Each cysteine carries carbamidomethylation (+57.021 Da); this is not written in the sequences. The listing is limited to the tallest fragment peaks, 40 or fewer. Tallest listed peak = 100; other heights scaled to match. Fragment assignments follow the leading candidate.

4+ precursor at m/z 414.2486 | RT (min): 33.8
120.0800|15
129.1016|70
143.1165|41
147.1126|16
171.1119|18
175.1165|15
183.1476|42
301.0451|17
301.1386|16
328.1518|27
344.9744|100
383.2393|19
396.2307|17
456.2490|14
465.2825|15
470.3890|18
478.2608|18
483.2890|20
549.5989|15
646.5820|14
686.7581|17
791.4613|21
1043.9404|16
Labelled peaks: 147.1126 = y1+ +K | 383.2393 = y3+ +HV | 791.4613 = y7+ | 396.2307 = y7++ | 483.2890 = b5+ | 129.1016 = y1-H2O+ | 465.2825 = b5-H2O+
Hits: {"GKPISPIAVSLAHHVK": "strong, 90%"}
Bond coverage: 4 of 15; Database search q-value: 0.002; Stretches of unproven order: G1-S5, P6-V9, S10-H13, H14-V15

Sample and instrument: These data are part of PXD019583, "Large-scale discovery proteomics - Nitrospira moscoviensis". Taxon: Nitrospira moscoviensis. Recorded for this sample: run type: fraction series; strain: M-1; genome: NZ_CP011801.1; material: cells; medium: NOB mineral salts medium with nitrite; setting: membrane bioreactor, steady state; extract: soluble protein fraction, high pH reversed-phase fractionated; fraction: high pH fraction 7. Digestion protease: trypsin. MS/MS acquired on Q Exactive.